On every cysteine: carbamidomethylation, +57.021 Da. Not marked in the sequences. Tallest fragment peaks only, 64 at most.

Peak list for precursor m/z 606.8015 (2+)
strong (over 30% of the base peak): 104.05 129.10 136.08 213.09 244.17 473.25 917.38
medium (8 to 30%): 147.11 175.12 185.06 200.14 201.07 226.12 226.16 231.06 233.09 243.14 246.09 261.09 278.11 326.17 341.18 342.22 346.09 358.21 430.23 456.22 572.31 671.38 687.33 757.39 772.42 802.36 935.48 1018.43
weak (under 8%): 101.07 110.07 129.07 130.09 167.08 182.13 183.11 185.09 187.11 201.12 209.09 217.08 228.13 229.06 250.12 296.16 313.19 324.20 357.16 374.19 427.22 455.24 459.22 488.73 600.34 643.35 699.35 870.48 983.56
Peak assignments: 147.11 y1, 244.17 y2, 430.23 y4, 600.34 y6, 671.38 y7, 772.42 y8, 935.48 y9, 278.11 b2, 129.10 y1-H2O, 130.09 y1-NH3, 226.16 y2-H2O, 261.09 b2-NH3, 250.12 a2, 228.13 internal-GIG, 136.08 imm(Y)
Peptide: YNYTAGIGEPK
Match probability: 0.99
Runners-up: n/a
Modified residues: none; Calculated mass: 1211.5823 Da; Error: +5.1 ppm; Bond coverage: 7 of 10; Observed mass: 1211.588 Da
Likely co-fragmented peptide: MNKVPDLTDDDVDNPK (3+, m/z 605.96): 246.09 b2, 358.21 y3, 374.19 b3, 572.31 y5, 687.33 y6, 802.36 y7, 917.38 y8

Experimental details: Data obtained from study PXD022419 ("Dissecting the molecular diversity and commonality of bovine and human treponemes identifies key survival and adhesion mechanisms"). Sample conditions: material: cell pellet. Peptides were generated by digestion with trypsin. Data were collected on Q Exactive.